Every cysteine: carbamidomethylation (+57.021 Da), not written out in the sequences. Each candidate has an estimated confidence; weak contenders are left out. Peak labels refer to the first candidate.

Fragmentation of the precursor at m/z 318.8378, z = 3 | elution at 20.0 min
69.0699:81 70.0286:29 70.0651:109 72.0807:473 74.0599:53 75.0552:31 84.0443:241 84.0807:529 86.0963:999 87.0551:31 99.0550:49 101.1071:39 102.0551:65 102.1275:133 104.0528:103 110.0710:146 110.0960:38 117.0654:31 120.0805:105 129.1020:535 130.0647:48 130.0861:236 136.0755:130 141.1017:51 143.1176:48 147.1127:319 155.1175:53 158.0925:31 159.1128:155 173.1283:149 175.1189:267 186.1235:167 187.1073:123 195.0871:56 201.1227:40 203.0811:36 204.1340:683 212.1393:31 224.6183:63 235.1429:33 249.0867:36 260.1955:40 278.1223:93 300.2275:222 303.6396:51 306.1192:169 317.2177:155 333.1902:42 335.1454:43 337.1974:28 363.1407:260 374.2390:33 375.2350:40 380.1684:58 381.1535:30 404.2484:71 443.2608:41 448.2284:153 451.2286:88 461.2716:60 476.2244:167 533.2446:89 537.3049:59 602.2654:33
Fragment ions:
147.1127 → y(1) +K
74.0599 → y(1) 2+
204.1340 → y(2) +G
317.2177 → y(3) +L
159.1128 → y(3) 2+
404.2484 → y(4) +S
461.2716 → y(5) +G
381.1535 → b(4)
129.1020 → y(1)-H2O
130.0861 → y(1)-NH3
186.1235 → y(2)-H2O
187.1073 → y(2)-NH3
443.2608 → y(5)-H2O
306.1192 → b(3)-H2O
363.1407 → b(4)-H2O
476.2244 → b(5)-H2O
533.2446 → b(6)-H2O
102.0551 → a(1)
173.1283 → internal SL-CO
195.0871 → internal GH
201.1227 → internal SL
84.0443 → imm. E-H2O
84.0807 → imm. K-NH3
86.0963 → imm. L/I
101.1071 → imm. K
110.0710 → imm. H
Top hit: EGHGLGSLGK (0.99)
Formula: C40H67N13O14 | Theoretical neutral mass: 953.4930 Da | Precursor mass error: -1.5 ppm | Share of listed intensity explained: 65% | Bond coverage: 6 of 9 | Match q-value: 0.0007 | Taxon: Homo sapiens

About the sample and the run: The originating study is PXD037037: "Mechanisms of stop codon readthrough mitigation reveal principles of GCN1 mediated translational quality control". The study's record names Caenorhabditis elegans and Homo sapiens. Protease for the digest: trypsin. Fragment spectra were generated by HCD and measured on Q Exactive HF.